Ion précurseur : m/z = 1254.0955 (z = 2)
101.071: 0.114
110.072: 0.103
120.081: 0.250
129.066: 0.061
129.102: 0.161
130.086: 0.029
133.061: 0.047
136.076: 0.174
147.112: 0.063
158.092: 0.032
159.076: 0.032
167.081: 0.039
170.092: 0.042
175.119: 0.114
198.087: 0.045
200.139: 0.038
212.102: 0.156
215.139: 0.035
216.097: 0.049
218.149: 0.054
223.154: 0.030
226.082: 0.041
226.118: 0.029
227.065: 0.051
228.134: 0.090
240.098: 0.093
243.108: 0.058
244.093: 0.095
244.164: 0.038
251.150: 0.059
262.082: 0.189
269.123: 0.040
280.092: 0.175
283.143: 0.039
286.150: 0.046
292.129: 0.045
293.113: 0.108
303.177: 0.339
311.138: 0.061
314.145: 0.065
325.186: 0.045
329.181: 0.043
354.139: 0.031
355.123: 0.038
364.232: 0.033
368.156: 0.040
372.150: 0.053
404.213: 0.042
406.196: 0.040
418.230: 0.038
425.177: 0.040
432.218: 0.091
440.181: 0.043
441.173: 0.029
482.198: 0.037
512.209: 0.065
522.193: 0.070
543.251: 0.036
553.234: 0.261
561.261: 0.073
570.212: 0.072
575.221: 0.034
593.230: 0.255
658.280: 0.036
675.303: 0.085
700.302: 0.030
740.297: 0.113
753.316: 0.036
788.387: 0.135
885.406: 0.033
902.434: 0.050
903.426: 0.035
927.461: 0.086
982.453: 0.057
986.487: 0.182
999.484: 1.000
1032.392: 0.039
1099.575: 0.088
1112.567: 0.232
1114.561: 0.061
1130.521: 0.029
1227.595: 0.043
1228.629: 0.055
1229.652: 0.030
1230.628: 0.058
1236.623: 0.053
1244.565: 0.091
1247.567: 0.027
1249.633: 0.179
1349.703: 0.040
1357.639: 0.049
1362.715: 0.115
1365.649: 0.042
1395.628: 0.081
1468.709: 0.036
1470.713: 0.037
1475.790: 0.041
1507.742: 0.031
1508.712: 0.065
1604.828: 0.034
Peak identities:
  101.071 imm(Q)
  110.072 imm(H)
  120.081 imm(F)
  136.076 imm(Y)
  158.092 y1-NH3
  175.119 y1
  200.139 int(NL-CO)
  212.102 int(PN)
  216.097 int(NE-CO)
  223.154 int(LH-CO)
  226.082 int(NE-H2O)
  228.134 int(NL)
  243.108 int(QN)
  244.093 int(NE)
  251.150 int(LH)
  262.082 b2-H2O
  280.092 b2
  283.143 int(FY-CO)
  286.150 y2-NH3
  293.113 int(YE)
  303.177 y2
  311.138 int(FY)
  314.145 int(QNA)
  325.186 int(LPN)
  364.232 int(ILH)
  406.196 int(YEI)
  432.218 y3
  440.181 int(FYE)
  522.193 b4
  543.251 y4-H2O
  561.261 y4
  575.221 b5-H2O
  593.230 b5
  658.280 y5-NH3
  675.303 y5
  740.297 b6
  788.387 y6
  885.406 y7-NH3
  902.434 y7
  982.453 y8-NH3
  999.484 y8
  1032.392 b8
  1112.567 y9
  1114.561 y18++
  1249.633 y10
  1362.715 y11
  1395.628 b11
  1475.790 y12
  1508.712 b12
  1604.828 y13
What it could be:
* EQQNAFYEILHLPNLNEEQR and a sodium ion in place of a proton (+21.982 Da), position not fixed by the fragments [90%]
Protein: Immunoglobulin G-binding protein A (spa, P38507); Measured neutral mass: 2506.176 Da

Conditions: This one is from Mus musculus. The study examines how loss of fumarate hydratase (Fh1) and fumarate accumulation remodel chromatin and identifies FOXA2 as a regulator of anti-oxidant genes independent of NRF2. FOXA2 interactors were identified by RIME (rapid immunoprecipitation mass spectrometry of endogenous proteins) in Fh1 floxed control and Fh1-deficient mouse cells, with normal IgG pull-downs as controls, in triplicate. Conditions of this sample: strain: Fh1-/- clone 1 cell line; material: cells; genotype: Fh1 knockout; treatment: normal IgG pull-down; time: 48 hours culture; extract: RIME immunoprecipitation, on-bead tryptic digest. The proteins were cleaved with trypsin. Spectra were recorded on Q Exactive HF using HCD fragmentation.